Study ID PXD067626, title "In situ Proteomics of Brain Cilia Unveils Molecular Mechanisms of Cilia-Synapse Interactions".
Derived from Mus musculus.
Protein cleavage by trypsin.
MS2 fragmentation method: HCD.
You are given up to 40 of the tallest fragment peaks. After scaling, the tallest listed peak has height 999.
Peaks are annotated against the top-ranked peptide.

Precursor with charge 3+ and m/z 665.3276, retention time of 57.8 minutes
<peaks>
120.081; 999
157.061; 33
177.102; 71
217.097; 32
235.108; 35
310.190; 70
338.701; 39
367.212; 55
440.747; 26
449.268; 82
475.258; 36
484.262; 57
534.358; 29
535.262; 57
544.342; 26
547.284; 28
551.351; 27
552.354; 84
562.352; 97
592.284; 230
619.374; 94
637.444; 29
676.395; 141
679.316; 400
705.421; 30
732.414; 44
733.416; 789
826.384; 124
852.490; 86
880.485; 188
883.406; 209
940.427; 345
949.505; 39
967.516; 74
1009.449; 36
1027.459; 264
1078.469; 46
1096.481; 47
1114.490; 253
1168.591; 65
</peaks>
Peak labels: 535.26: y5; 592.28: y6 +G; 679.32: y7 +S; 826.38: y8 +F; 883.41: y9 +G; 940.43: y10 +G; 1027.46: y11 +S; 1114.49: y12 +S; 449.27: b2 +[TMTpro]-GS; 562.35: b3 +L; 619.37: b4 +G; 676.40: b5 +G; 733.42: b6 +G; 880.49: b7 +F; 967.52: b8 +S; 1168.59: b11 +SGG; 1009.45: y11-18; 1096.48: y12-18; 544.34: b3-18; 949.51: b8-18; 534.36: a3; 705.42: a6; 852.49: a7; 217.10: int(FS[Dehydrated]); 235.11: int(FS); 120.08: imm(F)
First choice: [TMTpro]-GSLGGGFSSGGFSGGSFS[Dehydrated]R
How sure: low
Other possibilities: [TMTpro]-GSLGGGFSSGGFSGGS[Dehydrated]FSR (low)
The site of the modification is ambiguous.
Organism: Homo sapiens